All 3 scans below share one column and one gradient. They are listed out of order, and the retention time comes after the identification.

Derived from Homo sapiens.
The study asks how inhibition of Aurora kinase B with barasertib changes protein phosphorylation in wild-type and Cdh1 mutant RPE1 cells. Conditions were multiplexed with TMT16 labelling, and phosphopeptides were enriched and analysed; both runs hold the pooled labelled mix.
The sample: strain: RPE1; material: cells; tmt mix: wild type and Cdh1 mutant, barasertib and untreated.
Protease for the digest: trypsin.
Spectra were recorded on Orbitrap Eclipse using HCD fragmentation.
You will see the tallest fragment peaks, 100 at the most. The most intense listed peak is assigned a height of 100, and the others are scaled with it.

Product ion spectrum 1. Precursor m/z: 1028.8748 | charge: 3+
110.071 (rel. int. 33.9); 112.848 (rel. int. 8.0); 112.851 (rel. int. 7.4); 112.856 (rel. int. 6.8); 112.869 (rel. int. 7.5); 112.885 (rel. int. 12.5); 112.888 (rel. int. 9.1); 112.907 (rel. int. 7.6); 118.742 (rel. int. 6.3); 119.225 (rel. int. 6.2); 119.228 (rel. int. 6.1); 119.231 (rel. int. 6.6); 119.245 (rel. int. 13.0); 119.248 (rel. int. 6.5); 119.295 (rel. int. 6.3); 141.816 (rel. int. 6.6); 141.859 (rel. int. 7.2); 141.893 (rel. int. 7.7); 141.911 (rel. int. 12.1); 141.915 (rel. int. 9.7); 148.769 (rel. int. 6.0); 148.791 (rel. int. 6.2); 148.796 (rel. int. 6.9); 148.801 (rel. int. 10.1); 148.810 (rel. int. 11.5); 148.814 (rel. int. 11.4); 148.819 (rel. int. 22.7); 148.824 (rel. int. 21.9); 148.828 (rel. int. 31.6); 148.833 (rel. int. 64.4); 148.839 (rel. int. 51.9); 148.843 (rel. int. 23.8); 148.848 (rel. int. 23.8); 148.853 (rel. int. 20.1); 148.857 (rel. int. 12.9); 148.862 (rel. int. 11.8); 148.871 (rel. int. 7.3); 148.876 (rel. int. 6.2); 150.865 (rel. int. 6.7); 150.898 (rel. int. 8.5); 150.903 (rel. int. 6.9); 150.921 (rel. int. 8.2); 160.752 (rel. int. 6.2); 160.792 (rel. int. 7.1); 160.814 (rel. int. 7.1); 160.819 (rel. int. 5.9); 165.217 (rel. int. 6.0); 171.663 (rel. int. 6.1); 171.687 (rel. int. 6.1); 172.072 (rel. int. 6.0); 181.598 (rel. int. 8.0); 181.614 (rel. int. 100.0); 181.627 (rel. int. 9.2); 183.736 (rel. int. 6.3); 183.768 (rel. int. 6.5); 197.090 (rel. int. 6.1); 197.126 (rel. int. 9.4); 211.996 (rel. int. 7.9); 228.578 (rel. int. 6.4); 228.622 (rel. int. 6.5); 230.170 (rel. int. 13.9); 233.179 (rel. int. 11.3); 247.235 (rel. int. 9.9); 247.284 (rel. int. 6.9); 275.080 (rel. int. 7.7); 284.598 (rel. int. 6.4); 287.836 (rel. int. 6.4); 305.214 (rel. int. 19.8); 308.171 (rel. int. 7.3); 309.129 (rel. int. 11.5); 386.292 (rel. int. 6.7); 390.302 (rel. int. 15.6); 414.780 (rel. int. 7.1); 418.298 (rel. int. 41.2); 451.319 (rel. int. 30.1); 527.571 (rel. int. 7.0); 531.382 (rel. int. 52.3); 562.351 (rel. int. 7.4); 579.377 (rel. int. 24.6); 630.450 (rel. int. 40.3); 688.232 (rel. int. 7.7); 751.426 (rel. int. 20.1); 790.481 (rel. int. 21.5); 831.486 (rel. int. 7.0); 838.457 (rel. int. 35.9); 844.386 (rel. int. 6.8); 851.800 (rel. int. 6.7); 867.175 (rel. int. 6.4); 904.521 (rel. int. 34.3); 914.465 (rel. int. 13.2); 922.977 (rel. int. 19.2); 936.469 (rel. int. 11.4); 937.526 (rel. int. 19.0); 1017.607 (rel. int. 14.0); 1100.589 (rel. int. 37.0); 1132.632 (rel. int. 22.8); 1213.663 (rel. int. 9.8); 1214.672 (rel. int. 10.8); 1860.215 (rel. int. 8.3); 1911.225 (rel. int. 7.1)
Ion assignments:
| m/z | ion |
|---|---|
| 531.38 | b2 |
| 418.30 | b1 |
| 630.45 | b3 |
| 1100.59 | y7 |
| 838.46 | y5 |
| 904.52 | b5 |
| 110.07 | immonium H |
| 451.32 | y1 |
| 579.38 | y2 |
| 1132.63 | b7 |
| 790.48 | b4 |
| 751.43 | y4 |
| 305.21 | whole tag |
| 937.53 | y6 |
| 390.30 | a1 |
| 1017.61 | b6 |
| 309.13 | internal-NGH |
| 936.47 | b14²⁺ |
| 1214.67 | y8 iso1 |
| 1213.66 | y8 |
| 562.35 | y2-NH3 |
| 308.17 | internal-GHI |
Candidate peptides:
  (tmtpro)-LLVC(cam)NIDGC(cam)LTNGHIYVSGDQK(tmtpro) [very strong, 99%]
Recorded at 84.5 min

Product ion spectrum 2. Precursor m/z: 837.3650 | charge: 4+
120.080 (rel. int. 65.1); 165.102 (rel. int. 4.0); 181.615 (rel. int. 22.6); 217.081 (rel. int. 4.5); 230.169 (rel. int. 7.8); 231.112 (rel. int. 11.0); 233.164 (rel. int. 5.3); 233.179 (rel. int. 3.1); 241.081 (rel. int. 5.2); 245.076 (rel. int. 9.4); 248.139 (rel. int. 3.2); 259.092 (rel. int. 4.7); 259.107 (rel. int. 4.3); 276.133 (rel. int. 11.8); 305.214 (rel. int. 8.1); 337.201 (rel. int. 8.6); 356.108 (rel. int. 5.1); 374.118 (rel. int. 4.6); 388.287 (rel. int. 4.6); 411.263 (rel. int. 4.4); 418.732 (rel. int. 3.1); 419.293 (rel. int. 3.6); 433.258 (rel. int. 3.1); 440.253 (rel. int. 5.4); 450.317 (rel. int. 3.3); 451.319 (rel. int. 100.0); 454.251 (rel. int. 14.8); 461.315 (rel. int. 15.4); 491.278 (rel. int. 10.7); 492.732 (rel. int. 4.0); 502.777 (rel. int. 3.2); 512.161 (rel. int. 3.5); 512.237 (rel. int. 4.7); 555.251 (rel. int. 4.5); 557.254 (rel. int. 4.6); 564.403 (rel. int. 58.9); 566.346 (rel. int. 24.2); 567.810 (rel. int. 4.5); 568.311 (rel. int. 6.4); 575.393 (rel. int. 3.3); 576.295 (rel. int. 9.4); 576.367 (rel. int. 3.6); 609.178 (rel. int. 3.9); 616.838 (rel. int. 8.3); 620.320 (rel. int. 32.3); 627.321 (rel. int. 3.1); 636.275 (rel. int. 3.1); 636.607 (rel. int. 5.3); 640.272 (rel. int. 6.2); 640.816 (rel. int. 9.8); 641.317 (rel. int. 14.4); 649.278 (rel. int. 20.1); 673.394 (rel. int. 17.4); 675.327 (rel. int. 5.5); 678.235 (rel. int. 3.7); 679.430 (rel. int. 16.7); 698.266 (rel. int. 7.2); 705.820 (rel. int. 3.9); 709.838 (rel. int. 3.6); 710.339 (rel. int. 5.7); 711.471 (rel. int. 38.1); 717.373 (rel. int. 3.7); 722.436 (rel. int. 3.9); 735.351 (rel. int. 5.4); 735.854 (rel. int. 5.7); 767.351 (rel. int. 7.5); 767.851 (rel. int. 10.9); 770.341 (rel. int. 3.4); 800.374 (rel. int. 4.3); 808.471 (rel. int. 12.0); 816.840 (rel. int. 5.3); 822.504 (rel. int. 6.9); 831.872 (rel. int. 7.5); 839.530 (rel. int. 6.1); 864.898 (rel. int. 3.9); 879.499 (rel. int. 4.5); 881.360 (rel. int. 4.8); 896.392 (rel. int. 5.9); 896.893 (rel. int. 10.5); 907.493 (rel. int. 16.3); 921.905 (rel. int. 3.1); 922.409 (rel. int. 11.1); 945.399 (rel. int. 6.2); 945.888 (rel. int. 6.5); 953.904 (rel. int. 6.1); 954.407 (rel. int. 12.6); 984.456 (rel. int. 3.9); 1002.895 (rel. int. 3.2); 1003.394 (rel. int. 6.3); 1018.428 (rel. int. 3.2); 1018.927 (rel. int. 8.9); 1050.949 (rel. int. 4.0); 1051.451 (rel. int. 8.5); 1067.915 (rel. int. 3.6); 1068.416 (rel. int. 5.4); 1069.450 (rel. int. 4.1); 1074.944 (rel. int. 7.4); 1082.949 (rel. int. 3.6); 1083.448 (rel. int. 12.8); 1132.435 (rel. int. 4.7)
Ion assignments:
| m/z | ion |
|---|---|
| 451.32 | y1 |
| 120.08 | immonium F |
| 564.40 | y2 |
| 711.47 | y3 |
| 673.39 | b3 |
| 907.49 | b5 |
| 461.32 | b1 |
| 454.25 | b5²⁺ |
| 641.32 | b8²⁺ iso1 |
| 276.13 | internal-FQ |
| 640.82 | b8²⁺ |
| 576.30 | b7²⁺ |
| 245.08 | internal-DE |
| 337.20 | b3²⁺ |
| 305.21 | whole tag |
| 822.50 | y4-NH3 |
| 1003.39 | b14-H3PO4²⁺ iso1 |
| 839.53 | y4 |
| 675.33 | b9-H3PO4²⁺ |
| 241.08 | internal-EE-H2O |
| 356.11 | internal-DEE-H2O |
| 259.09 | internal-EE |
| 374.12 | internal-DEE |
| 217.08 | internal-DE-CO |
| 879.50 | a5 |
| 1002.90 | b14-H3PO4²⁺ |
| 502.78 | b6²⁺ |
| 248.14 | internal-FQ-CO |
| 418.73 | b4²⁺ |
Candidate peptides:
  (tmtpro)-RPDYAPM(ox)ES(ph)S(ph)DEEDEEFQFIK(tmtpro) [very strong, 99%]
Recorded at 78.8 min

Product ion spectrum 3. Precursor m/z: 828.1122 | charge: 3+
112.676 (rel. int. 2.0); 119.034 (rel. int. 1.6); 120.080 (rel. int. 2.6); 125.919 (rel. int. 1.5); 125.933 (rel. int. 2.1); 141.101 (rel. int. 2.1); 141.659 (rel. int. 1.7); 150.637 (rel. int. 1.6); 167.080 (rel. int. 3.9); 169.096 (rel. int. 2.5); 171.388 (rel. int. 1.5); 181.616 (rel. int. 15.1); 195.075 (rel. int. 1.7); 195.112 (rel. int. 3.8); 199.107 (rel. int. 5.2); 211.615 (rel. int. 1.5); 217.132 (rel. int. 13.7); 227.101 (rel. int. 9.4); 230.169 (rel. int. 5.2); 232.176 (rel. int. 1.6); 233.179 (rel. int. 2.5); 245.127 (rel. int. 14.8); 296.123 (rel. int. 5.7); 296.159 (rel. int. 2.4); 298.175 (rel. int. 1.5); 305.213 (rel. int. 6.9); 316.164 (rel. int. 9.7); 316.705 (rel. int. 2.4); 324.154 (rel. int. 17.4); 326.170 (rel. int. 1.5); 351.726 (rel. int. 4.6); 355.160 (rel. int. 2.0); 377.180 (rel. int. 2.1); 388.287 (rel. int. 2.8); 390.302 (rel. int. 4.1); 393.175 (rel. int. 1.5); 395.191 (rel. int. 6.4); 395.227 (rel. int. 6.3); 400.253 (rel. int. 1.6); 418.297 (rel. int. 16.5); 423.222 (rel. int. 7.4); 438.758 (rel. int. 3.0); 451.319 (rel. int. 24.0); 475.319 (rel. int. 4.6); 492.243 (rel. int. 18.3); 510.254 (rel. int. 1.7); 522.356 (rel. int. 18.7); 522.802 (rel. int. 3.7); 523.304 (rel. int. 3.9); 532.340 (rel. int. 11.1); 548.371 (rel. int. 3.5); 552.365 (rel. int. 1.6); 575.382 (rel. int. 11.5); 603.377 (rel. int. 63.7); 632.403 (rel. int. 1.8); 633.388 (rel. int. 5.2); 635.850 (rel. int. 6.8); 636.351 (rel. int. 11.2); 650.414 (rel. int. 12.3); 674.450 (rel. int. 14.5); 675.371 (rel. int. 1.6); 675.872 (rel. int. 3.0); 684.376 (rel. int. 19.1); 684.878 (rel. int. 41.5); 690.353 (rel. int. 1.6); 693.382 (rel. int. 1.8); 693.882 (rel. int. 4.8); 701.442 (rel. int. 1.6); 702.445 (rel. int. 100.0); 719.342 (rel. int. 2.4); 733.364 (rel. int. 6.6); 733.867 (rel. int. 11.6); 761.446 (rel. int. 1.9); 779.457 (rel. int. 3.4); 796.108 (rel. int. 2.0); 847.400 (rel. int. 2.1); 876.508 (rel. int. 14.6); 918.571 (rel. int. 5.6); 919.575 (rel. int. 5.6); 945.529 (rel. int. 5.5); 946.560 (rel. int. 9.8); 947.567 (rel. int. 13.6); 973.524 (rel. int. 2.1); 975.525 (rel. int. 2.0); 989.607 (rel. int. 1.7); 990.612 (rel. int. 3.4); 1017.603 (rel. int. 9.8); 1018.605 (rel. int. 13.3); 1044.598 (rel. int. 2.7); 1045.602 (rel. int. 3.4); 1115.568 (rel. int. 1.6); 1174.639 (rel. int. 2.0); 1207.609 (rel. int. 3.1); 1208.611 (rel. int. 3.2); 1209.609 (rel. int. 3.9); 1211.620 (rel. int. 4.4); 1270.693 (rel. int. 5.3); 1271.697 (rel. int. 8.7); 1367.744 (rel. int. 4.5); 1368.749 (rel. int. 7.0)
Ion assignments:
| m/z | ion |
|---|---|
| 702.45 | b5 |
| 603.38 | b4 |
| 451.32 | y1 |
| 684.38 | y10-H3PO4²⁺ |
| 522.36 | y2 |
| 324.15 | internal-PPE |
| 418.30 | b1 |
| 245.13 | internal-PF |
| 876.51 | y5 |
| 674.45 | a5 |
| 217.13 | internal-PF-CO |
| 650.41 | y3 |
| 733.87 | y10²⁺ iso1 |
| 575.38 | a4 |
| 532.34 | b3 |
| 1017.60 | b8 |
| 946.56 | b7 |
| 316.16 | internal-PFA |
| 227.10 | internal-PE |
| 423.22 | internal-PPEV |
| 1368.75 | y10-H3PO4 iso1 |
| 305.21 | whole tag |
| 635.85 | y9-H3PO4²⁺ |
| 733.36 | y10²⁺ |
| 395.19 | internal-APPE |
| 919.58 | a7 iso1 |
| 918.57 | a7 |
| 945.53 | y6-H3PO4 |
| 1270.69 | y9-H3PO4 |
| 199.11 | internal-PE-CO |
| 633.39 | y3-NH3 |
| 475.32 | b2 |
| 1367.74 | y10-H3PO4 |
| 390.30 | a1 |
| 523.30 | y7-H3PO4²⁺ iso1 |
| 195.11 | internal-PP |
| 522.80 | y7-H3PO4²⁺ |
| 1045.60 | y7-H3PO4 iso1 |
| 779.46 | y4 |
| 438.76 | y5²⁺ |
| 1044.60 | y7-H3PO4 |
| 120.08 | immonium F |
| 169.10 | internal-AP |
| 141.10 | internal-AP-CO |
| 355.16 | internal-PEQ |
| 761.45 | y4-H2O |
| 632.40 | y3-H2O |
| 989.61 | a8 |
| 326.17 | internal-PEV |
Candidate peptides:
  (tmtpro)-LGGAVPFAPPEVS(ph)PEQAK(tmtpro) [very strong, 99%]
Recorded at 89.4 min